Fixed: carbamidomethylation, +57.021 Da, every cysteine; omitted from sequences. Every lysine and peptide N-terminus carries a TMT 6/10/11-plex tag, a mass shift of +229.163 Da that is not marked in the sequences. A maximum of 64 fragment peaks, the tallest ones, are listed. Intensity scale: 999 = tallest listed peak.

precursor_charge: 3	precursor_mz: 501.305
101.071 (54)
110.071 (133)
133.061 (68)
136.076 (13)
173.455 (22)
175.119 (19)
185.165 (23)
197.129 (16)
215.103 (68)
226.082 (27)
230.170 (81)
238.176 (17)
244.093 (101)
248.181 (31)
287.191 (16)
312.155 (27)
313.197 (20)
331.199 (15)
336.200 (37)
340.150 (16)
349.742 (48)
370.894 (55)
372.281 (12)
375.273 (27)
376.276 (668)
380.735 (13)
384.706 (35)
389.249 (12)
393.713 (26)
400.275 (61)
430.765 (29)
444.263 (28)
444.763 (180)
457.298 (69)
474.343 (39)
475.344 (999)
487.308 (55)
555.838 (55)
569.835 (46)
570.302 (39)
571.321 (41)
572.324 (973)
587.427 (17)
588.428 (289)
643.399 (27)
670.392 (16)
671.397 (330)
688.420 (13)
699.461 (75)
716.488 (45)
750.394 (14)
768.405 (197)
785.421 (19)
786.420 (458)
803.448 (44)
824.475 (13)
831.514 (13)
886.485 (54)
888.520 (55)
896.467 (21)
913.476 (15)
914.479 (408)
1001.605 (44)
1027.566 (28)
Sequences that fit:
- GLGDVDQLVK 0.99
Mods: only the fixed ones | Calculated monoisotopic mass: 1500.8917 Da | Share of listed intensity explained: 78% | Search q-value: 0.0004 | Neutral mass: 1500.893 Da | Order not shown by the fragments: none
Identified fragments:
101.071  imm Q
215.103  DV internal
230.170  tag ion
238.176  y2++
244.093  DQ internal
287.191  b1
372.281  a2
376.276  y1
400.275  b2
457.298  b3
475.344  y2
572.324  b4
588.428  y3
643.399  a5
671.397  b5
699.461  y4-NH3
716.488  y4
768.405  b6-H2O
786.420  b6
831.514  y5
886.485  a7
896.467  b7-H2O
914.479  b7
1027.566  b8

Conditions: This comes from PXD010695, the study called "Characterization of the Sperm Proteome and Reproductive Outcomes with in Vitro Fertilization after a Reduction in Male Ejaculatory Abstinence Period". organism=Homo sapiens. Recorded for this sample: material: sperm from semen; clinical group: normal. Proteolysis: trypsin. Mass spectrometer: Orbitrap Fusion. Fragmentation method: HCD.